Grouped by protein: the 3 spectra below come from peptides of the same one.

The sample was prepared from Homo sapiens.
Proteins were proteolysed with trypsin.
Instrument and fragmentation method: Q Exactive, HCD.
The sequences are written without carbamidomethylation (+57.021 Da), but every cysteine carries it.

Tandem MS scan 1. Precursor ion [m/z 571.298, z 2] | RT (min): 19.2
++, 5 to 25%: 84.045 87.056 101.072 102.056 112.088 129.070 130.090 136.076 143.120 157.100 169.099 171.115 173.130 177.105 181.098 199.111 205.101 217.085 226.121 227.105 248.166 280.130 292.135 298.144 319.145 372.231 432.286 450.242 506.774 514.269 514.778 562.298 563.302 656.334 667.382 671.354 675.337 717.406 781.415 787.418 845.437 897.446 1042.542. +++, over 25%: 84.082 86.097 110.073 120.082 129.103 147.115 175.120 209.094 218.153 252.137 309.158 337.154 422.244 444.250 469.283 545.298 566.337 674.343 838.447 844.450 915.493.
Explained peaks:
y1	147.12
y2	218.15
y4	444.25
y5	545.30
y6	674.34
y8	844.45
y9	915.49
y10²⁺	506.77
b2	227.11
b3	298.14
y1-H2O	129.10
y1-NH3	130.09
y6-H2O	656.33
b2-H2O	209.09
b3-H2O	280.13
b4-H2O	337.15
b5-H2O	450.24
a1	102.06
a2	199.11
int(GL-CO)	143.12
int(PA)	169.10
int(GL)	171.12
int(PAG)	226.12
immonium E-H2O	84.05
immonium K-NH3	84.08
immonium L/I	86.10
Ranking:
1. EPAGLETPEAK (confidence 0.99)

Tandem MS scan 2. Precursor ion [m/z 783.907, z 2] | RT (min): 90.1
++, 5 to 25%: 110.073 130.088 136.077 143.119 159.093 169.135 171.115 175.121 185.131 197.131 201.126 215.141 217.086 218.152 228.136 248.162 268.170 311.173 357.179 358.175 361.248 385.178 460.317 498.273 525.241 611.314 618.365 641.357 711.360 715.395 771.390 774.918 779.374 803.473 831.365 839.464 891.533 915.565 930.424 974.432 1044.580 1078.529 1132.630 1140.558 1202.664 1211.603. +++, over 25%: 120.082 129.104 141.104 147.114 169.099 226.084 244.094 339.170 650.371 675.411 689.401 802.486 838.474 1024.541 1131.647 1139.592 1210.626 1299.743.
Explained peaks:
y1	147.11
y2	248.16
y3	361.25
y4	460.32
y6	675.41
y7	838.47
y8	1024.54
y9	1139.59
y10	1210.63
b2	244.09
b3	357.18
y1-H2O	129.10
y1-NH3	130.09
b2-H2O	226.08
b3-H2O	339.17
b5-H2O	525.24
immonium Y	136.08
immonium W	159.09
Ranking:
1. ENLADWYSQVITK (confidence 0.99)

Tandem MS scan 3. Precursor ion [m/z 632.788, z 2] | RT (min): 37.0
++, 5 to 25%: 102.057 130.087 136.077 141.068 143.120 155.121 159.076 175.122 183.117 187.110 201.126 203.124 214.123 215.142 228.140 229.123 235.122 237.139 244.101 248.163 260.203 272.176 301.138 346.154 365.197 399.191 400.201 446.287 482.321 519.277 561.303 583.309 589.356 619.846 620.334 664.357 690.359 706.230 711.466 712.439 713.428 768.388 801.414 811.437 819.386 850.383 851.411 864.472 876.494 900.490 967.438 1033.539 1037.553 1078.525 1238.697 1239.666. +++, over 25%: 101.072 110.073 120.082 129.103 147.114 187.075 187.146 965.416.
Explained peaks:
y1	147.11
y2	260.20
y3	446.29
y4	561.30
y5	690.36
y6	850.38
y7	965.42
b2	187.08
y1-H2O	129.10
y1-NH3	130.09
a2	159.08
immonium E	102.06
Ranking:
1. GEIDCEDWIK (confidence 0.99)

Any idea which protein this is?
Bifunctional glutamate/proline--tRNA ligase (EPRS1, P07814).